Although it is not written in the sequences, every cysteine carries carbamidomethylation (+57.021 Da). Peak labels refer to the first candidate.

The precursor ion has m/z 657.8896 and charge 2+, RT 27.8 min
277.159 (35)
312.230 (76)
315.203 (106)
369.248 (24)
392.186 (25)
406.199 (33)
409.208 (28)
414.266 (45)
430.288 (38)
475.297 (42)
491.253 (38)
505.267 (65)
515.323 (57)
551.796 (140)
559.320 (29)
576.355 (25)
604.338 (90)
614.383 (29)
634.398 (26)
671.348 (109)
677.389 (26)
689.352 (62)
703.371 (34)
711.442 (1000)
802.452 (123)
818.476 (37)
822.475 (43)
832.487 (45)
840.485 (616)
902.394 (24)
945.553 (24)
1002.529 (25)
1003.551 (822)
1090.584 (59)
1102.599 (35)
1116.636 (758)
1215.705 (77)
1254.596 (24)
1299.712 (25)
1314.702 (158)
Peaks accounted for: [(315.203, "y3"), (414.266, "y4"), (515.323, "y5"), (614.383, "y6"), (711.442, "y7"), (840.485, "y8"), (1003.551, "y9"), (1116.636, "y10"), (1215.705, "y11"), (312.230, "b3"), (475.297, "b4"), (604.338, "b5"), (822.475, "y8-H2O"), (406.199, "internal-IYE"), (505.267, "internal-VIYE")]
Interpretation: VVIYEPVTVPAK
Conf.: confident, 99%
Modified residues: none
Chemical formula: C63H103N13O17
Precursor error: +3.9 ppm
Explained intensity: 76%
Cleavages seen: 9 of 11
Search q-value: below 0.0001
Residues the ladder does not order: P10-K12

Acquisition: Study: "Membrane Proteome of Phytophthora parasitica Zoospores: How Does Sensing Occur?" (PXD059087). Species of origin: Phytophthora nicotianae. Sample details: material: zoospore flagella membrane fraction; time: zoospore stage; medium: V8 liquid medium, then 2% water agar for 7 days, zoospores released in water; extract: membrane-enriched (Mem-PER), SDS-PAGE gel band in-gel tryptic digest. Enzyme used for proteolysis: trypsin. Instrument of acquisition: timsTOF Pro.